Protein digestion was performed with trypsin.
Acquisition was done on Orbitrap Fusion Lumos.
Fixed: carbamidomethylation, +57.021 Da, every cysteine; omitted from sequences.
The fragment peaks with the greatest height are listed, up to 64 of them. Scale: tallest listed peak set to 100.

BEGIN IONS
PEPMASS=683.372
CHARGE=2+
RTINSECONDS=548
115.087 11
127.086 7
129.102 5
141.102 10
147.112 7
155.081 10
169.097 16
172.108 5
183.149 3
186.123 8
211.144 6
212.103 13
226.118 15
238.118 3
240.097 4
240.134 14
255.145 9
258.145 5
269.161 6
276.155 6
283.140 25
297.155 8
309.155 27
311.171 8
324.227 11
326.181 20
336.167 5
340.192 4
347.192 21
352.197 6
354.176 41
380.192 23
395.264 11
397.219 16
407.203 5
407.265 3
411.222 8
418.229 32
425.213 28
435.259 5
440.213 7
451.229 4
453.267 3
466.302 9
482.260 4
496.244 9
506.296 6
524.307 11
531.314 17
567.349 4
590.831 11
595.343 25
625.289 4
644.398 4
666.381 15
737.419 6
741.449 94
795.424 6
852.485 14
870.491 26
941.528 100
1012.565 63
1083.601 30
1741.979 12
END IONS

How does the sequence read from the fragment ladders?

Taking the precursor at m/z 683.372 with its charge of 2+, we get a neutral mass of 1364.729 Da.

Here is the y series, read from the C-terminus and starting from water plus a proton (19.018):
y1 147.112: +128.094 = K
y2 276.155: +129.043 = E
y3 347.192: +71.037 = A
y4 418.229: +71.037 = A
y5 531.314: +113.085 = L/I
y6 644.398: +113.084 = L/I
y7 741.449: +97.051 = P
y8 870.491: +129.042 = E
y9 941.528: +71.037 = A
y10 1012.565: +71.037 = A
y11 1083.601: +71.036 = A
Taking the last y ion from MH+ leaves 282.14 = an open gap

The b ions, taken from the N-terminus, build up from a proton (1.007):
b(n) 283.140: +282.133 = an open gap
b(n) 354.176: +71.036 = A
b(n) 425.213: +71.037 = A
b(n) 625.289: +200.076 = tentatively A + E, order unknown

So far the sequence reads <gap 282.133>AAAEPLLAAEK, with masses in place of the unread parts. Read L as L or I.

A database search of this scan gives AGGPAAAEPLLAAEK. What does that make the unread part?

The gap of 282.133 is AGGP, calculated 282.133.
Calculated mass 1364.730 Da; observed 1364.729 Da.

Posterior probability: 0.99
Assignments: 147.112 = y1+; 276.155 = y2+; 347.192 = y3+; 418.229 = y4+; 531.314 = y5+; 644.398 = y6+; 741.449 = y7+; 870.491 = y8+; 941.528 = y9+; 1012.565 = y10+; 1083.601 = y11+; 590.831 = y12++; 283.140 = b4+; 354.176 = b5+; 425.213 = b6+; 625.289 = b8+; 129.102 = y1-H2O+; 258.145 = y2-H2O+; 852.485 = y8-H2O+; 336.167 = b5-H2O+; 407.203 = b6-H2O+; 255.145 = a4+; 326.181 = a5+; 397.219 = a6+; 127.086 = internal GP-CO; 141.102 = internal PA-CO; 155.081 = internal GP; 169.097 = internal PA; 183.149 = internal PL-CO; 211.144 = internal PL; 212.103 = internal GGP; 226.118 = internal GPA; 240.134 = internal PAA; 297.155 = internal GPAA; 311.171 = internal PAAA; 324.227 = internal PLL; 395.264 = internal PLLA; 411.222 = internal AEPL; 440.213 = internal PAAAE; 453.267 = internal EPLL; 466.302 = internal PLLAA; 595.343 = internal PLLAAE